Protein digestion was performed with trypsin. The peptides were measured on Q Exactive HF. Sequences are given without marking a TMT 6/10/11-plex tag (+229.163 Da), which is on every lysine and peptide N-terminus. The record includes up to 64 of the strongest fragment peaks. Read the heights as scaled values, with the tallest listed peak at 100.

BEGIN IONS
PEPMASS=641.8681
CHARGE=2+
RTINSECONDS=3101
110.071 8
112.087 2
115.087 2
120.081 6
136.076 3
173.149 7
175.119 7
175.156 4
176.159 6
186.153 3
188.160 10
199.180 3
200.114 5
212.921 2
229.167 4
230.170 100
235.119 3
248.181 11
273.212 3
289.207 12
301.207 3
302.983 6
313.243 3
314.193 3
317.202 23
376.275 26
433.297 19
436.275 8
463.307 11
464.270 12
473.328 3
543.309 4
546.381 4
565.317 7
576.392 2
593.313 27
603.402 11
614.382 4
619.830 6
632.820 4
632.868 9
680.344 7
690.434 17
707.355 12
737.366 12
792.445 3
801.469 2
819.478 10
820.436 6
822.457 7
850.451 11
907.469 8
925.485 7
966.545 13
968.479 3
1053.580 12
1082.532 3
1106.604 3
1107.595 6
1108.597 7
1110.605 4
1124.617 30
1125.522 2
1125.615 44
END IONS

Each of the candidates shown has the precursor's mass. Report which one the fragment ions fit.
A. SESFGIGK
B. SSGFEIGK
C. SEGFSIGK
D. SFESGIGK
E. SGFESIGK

Best fit: D

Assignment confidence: almost certain
Peak labels:
230.17 → intact tag
593.31 → b3+
376.28 → y1+
317.20 → b1+
433.30 → y2+
690.43 → y5+
966.55 → y7+
464.27 → b2+
737.37 → b5+
289.21 → a1+
850.45 → b6+
603.40 → y4+
819.48 → y6+
632.87 → precursor-H2O++
907.47 → b7+
436.28 → a2+
680.34 → b4+
822.46 → a6+
565.32 → a3+
120.08 → imm. F
546.38 → y3+
801.47 → y6-H2O+